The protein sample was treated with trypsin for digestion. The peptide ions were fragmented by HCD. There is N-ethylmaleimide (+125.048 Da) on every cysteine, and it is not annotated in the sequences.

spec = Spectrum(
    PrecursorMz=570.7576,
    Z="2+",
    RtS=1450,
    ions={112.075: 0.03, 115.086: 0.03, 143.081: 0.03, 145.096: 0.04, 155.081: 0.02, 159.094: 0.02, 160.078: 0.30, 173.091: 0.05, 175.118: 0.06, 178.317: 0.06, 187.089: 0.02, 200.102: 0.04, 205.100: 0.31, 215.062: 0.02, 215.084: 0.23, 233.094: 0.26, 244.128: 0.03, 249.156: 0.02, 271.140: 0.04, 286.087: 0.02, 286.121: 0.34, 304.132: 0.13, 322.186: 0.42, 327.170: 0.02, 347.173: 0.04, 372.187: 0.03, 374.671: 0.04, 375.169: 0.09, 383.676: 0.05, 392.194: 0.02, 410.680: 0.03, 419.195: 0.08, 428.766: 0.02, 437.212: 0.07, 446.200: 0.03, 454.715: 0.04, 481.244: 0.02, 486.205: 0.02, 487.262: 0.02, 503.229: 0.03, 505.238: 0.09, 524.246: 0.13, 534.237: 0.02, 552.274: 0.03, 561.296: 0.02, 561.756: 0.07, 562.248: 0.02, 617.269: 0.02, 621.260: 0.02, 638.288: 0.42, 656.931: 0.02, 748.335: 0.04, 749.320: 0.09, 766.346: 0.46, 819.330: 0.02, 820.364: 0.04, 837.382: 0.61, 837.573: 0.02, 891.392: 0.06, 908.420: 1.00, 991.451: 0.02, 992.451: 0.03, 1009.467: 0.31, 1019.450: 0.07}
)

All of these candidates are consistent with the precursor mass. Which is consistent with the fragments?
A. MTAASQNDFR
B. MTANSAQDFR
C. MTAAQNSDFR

Which one? C, MTAAQNSDFR.

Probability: 0.99
Peak annotations: int(AA-CO) 115.086, int(AA) 143.081, int(TA-CO) 145.096, int(TA-H2O) 155.081, int(TA) 173.091, y1 175.118, int(AQ) 200.102, a2 205.100, b2-H2O 215.084, b2 233.094, int(TAA) 244.128, int(AAQ) 271.140, b3-H2O 286.121, b3 304.132, y2 322.186, a4 347.173, int(TAAQ) 372.187, y6-H2O^2 374.671, b4 375.169, y6^2 383.676, y7-NH3^2 410.680, y7^2 419.195, y3 437.212, y8-NH3^2 446.200, y8^2 454.715, b5-NH3 486.205, b5 503.229, y9^2 505.238, y4 524.246, p-H2O^2 561.756, p-NH3^2 562.248, b6 617.269, y5-NH3 621.260, y5 638.288, y6-H2O 748.335, y6-NH3 749.320, y6 766.346, b8 819.330, y7-NH3 820.364, y7 837.382, y8-NH3 891.392, y8 908.420, y9-H2O 991.451, y9-H2O iso1 992.451, y9 1009.467